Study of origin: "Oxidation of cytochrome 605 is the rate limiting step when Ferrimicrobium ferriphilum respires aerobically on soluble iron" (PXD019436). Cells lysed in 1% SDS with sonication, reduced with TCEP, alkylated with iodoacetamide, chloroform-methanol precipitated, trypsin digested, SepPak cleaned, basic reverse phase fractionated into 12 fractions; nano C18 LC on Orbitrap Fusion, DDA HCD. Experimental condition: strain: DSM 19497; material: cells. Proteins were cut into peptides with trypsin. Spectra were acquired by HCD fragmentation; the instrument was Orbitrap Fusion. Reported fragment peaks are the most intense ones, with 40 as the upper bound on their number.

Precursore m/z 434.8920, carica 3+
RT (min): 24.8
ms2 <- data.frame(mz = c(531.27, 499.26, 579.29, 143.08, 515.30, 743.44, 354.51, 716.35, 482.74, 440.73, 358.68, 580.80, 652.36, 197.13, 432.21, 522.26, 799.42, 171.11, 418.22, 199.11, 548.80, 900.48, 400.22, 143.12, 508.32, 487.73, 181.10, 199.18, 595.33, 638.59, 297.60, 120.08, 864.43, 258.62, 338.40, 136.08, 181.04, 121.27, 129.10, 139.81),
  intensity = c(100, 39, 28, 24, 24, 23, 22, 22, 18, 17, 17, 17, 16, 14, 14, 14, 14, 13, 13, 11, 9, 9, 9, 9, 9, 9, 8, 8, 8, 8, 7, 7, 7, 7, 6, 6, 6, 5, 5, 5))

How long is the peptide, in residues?
Length: 12 residues.

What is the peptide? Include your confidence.
AAVPTFHGTVM[Oxidation]R (99%)

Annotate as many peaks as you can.
120.08 imm. F
143.08 b2
143.12 AV-CO internal
171.11 AV internal
181.10 PT-H2O internal
197.13 VP internal
199.11 PT internal
354.51 y9³⁺
358.68 y6²⁺
400.22 y7-CH4SO²⁺
432.21 y7²⁺
482.74 y8²⁺
499.26 y9-CH4SO²⁺
515.30 y5-CH4SO
531.27 y9²⁺
548.80 y10-CH4SO²⁺
579.29 y5
580.80 y10²⁺
652.36 y6-CH4SO
716.35 y6
799.42 y7-CH4SO
864.43 b9-H2O